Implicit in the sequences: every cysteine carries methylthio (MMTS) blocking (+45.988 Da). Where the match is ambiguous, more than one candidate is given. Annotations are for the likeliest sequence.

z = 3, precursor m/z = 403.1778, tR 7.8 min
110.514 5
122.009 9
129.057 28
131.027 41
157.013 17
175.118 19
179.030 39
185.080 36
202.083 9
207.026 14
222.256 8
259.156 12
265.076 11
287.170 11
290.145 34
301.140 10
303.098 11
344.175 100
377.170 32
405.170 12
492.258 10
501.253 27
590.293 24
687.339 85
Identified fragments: y1 +R 175.12, y2 +D 290.15, y3 +N(deam) 405.17, y5 +GK 590.29, y6 +P 687.34, y6++ 344.18, y10++ 501.25, b2 +GC 207.03, a2 179.03, internal-GSG 202.08
Best hit: GCGSGLPGKN(deam)DR - very strong
PTMs: deamidation on N10
Elemental formula: C46H78N16O18S2
Theoretical neutral mass: 1206.5121 Da
Explained intensity: 60%
Bonds covered: 6 of 11
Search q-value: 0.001
Neutral mass: 1206.512 Da

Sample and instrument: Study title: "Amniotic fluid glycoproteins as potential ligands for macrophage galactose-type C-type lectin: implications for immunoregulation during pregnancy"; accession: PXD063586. The material is from Homo sapiens. Conditions of this sample: material: amniotic fluid. Digest: trypsin. Mass spectrometer used: Orbitrap Exploris 480.